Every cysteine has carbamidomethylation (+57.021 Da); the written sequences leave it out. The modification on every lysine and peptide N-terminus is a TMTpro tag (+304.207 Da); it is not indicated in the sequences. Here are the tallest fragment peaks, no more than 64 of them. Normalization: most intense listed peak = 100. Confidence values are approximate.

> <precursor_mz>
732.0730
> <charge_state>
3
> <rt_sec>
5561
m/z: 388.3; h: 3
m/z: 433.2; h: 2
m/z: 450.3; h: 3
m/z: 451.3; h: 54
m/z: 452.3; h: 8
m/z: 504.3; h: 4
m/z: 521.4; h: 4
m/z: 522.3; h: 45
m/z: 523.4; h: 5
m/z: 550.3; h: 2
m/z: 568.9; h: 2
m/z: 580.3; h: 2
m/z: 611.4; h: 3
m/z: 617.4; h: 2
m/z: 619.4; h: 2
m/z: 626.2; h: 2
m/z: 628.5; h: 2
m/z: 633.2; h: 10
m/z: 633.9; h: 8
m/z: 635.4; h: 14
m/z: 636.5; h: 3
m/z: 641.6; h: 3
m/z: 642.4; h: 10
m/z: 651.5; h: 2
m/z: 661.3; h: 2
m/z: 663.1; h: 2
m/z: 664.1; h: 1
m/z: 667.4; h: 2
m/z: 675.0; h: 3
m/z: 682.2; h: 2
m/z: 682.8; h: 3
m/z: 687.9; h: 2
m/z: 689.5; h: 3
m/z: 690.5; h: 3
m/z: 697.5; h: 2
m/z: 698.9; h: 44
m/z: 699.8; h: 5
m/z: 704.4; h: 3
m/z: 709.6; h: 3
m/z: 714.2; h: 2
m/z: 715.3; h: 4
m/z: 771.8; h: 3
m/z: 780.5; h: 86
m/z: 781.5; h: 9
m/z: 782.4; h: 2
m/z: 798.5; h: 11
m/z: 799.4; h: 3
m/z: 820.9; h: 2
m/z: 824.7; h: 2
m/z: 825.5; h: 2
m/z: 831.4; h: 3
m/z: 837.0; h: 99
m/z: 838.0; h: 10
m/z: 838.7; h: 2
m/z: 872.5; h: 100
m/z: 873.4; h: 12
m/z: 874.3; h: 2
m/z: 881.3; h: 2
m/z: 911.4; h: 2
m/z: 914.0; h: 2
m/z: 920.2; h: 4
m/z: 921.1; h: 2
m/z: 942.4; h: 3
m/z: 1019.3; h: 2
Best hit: QQEMVDTFLYLAK
Est. probability: 0.99
Other possibilities: -
PTMs: only the fixed ones
Precursor mass error: -1.3 ppm
Share of listed intensity explained: 78%
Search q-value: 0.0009
Taxon: Homo sapiens
Observed mass: 2193.197 Da
Peak assignments: 451.3 = y1, 452.3 = y1 isotope, 504.3 = y2-18, 522.3 = y2, 523.4 = y2 isotope, 568.9 = b7^2, 617.4 = y3-18, 633.2 = b8-18^2, 635.4 = y3, 636.5 = y3 isotope, 642.4 = b8^2, 698.9 = b9^2, 780.5 = b10^2 or y4-18, 798.5 = y4, 799.4 = y4 isotope, 837.0 = b11^2, 872.5 = b12^2

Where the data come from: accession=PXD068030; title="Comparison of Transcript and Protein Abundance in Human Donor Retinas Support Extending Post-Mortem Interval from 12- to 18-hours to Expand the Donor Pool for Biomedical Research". This sample is of Homo sapiens origin. Sample details: material: retina (macular punch inferior to fovea); mixed in multiplex: post-mortem interval 12 h and 18 h, 7 donors; fraction: high pH fraction 31% acetonitrile. Proteolysis: trypsin. MS instrument: Orbitrap Eclipse | fragmentation: CID. Fragments were measured at unit resolution, so match them within 0.5 m/z.